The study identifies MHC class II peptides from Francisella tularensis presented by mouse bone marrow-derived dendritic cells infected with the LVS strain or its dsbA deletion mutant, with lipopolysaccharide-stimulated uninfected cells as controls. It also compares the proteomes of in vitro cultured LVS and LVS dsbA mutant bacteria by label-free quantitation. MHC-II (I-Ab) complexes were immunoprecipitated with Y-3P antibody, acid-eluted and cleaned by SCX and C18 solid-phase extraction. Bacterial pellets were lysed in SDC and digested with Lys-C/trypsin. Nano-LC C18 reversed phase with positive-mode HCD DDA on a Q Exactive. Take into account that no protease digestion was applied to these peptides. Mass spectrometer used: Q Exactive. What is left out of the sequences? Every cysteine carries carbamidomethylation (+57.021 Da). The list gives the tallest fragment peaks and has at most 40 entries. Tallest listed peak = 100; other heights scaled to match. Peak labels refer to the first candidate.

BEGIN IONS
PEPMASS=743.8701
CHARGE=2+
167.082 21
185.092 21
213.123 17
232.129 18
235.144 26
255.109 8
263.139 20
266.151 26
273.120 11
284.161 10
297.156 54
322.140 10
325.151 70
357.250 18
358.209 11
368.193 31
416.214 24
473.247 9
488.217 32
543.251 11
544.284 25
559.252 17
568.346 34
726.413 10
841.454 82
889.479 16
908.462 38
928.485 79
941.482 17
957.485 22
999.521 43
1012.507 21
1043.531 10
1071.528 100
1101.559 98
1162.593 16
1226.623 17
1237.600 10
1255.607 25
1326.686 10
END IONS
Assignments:
- y5, 473.247
- y6 +A, 544.284
- y9 +PSI, 841.454
- y10 +S, 928.485
- y11 +A, 999.521
- y12 +Y, 1162.593
- b4, 325.151
- b5 +Y, 488.217
- b6 +A, 559.252
- a4, 297.156
- internal SP-H2O, 167.082
- internal SP, 185.092
- internal VY-CO, 235.144
- internal VY, 263.139
- internal YAS, 322.140
Shortlist:
1. [Gln->pyro-Glu]-QGGVYASPSIAGSRPG (confidence 0.90)
Modifications: cyclisation to pyroglutamate on the N-terminus | Theoretical neutral mass: 1485.7212 Da | Share of listed intensity explained: 46% | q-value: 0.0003 | Protein: Sphingosine-1-phosphate lyase 1 (Sgpl1, Q8R0X7) | Protein's organism: Mus musculus | Order taken from the database: Q1-V4, P8-I10, G12-G16